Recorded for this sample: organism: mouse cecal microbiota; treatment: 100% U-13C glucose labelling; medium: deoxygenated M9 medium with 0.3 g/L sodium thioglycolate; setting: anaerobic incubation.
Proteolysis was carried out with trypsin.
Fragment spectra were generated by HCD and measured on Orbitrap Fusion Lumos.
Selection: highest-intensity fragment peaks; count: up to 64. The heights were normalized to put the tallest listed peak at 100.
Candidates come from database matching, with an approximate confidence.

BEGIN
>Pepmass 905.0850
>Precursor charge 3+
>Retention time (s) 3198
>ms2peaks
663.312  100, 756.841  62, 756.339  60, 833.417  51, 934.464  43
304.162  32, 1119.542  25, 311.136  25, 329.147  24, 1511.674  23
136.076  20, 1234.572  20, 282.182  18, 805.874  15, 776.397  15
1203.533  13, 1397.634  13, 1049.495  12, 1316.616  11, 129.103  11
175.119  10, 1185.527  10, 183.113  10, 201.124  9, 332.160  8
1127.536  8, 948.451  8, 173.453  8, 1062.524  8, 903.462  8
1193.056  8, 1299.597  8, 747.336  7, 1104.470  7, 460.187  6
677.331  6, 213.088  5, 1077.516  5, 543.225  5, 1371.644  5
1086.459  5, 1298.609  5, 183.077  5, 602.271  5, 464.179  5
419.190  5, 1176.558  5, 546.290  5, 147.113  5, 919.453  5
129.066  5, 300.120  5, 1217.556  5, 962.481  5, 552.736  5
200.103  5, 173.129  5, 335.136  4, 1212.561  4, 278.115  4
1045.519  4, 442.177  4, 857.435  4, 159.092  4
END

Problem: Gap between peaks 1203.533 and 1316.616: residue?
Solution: Difference 113.083, in line with leucine or isoleucine (L/I) (residue mass 113.084).

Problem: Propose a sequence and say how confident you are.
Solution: EAQMTDDGKQVLYDGQTGLPFDER (near certain, 99%)

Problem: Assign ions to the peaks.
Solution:
175.12 y1
304.16 y2
419.19 y3
663.31 y5
332.16 y5++
776.40 y6
833.42 y7
934.46 y8
1062.52 y9
1119.54 y10
1234.57 y11
1397.63 y12
1127.54 y20++
1193.06 y21++
329.15 b3
460.19 b4
1104.47 b10
552.74 b10++
1203.53 b11
602.27 b11++
1316.62 b12
1217.56 y11-NH3
183.08 b2-H2O
311.14 b3-H2O
442.18 b4-H2O
543.23 b5-H2O
1086.46 b10-H2O
1185.53 b11-H2O
1298.61 b12-H2O
1299.60 b12-NH3
200.10 AQ internal
464.18 YDGQ internal
136.08 Y immonium

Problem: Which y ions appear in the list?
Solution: y1, y2, y3, y5, y6, y7, y8, y9, y10, y11, y12, y20 and y21.

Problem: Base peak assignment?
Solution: m/z: 663.312 | Ion: y5 | Description: the last 5 residues (PFDER), charge 1+

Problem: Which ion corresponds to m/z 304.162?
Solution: The peak at m/z 304.162 is the ion y2, which here means the last 2 residues (ER), charge 1+.